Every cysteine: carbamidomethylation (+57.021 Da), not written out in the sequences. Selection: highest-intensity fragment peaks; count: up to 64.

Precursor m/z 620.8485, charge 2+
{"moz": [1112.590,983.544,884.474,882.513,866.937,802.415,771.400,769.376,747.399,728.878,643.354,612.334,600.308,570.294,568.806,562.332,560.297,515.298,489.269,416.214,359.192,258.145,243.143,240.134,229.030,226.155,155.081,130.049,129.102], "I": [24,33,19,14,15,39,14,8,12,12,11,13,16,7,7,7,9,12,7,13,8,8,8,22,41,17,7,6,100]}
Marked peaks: 359.192 is y3 +PKD, 416.214 is y4 +G, 771.400 is y7 +QNL, 884.474 is y8 +L, 983.544 is y9 +V, 1112.590 is y10 +E, 258.145 is b2 +KE, 882.513 is b8, 240.134 is b2-H2O, 612.334 is parent-NH3++
What it could be:
1. KEVLQNLGPKD, 0.99
Modified residues: none | Chemical formula: C54H93N15O18 | Intensity explained: 33% | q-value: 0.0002 | Protein: Isoform LCRMP-4 of Dihydropyrimidinase-related protein 3 (DPYSL3, Q14195-2) | Residues: 116-126 | Species: Homo sapiens | Observed mass: 1239.682 Da

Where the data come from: Sample species: Homo sapiens. Recorded for this sample: material: frontal cortex; clinical group: Alzheimer's disease. The proteins were cleaved with Lys-N. Fragmentation was carried out by HCD, with Orbitrap Eclipse as the instrument.